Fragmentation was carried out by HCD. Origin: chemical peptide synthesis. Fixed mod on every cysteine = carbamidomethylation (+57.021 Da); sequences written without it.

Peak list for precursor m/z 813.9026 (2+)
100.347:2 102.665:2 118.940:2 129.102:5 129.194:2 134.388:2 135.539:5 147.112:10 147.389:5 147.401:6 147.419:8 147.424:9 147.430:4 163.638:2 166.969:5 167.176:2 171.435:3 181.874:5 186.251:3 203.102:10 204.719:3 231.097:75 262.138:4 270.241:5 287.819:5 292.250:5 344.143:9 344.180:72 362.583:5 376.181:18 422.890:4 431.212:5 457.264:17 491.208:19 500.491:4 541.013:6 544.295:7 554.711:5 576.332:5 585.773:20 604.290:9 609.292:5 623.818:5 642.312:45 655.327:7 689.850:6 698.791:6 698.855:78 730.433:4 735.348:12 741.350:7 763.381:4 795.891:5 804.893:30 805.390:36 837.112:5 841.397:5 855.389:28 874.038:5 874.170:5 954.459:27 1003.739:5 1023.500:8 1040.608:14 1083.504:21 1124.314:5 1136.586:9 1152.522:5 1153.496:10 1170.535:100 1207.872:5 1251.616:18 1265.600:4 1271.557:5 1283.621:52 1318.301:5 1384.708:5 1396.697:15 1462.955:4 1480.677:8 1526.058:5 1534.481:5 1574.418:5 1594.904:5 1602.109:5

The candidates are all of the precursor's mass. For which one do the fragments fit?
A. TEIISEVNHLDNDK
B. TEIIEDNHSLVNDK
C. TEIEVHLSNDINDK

A, i.e. TEIISEVNHLDNDK.

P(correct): 0.99
Fragment ions:
1170.54,y10
698.86,y12++
231.10,b2
344.18,b3
1283.62,y11
642.31,y11++
805.39,precursor-NH3++
804.89,precursor-H2O++
855.39,y7
954.46,y8
1083.50,y9
585.77,y10++
491.21,y4
376.18,y3
1251.62,b11
457.26,b4
1396.70,y12
203.10,a2
147.11,y1
604.29,y5
1136.59,b10
1480.68,b13
1023.50,b9
741.35,y6
544.30,b5
655.33,b6-H2O
689.85,y12-H2O++
129.10,y1-H2O
1152.52,y10-H2O
763.38,y13++
1265.60,y11-H2O
262.14,y2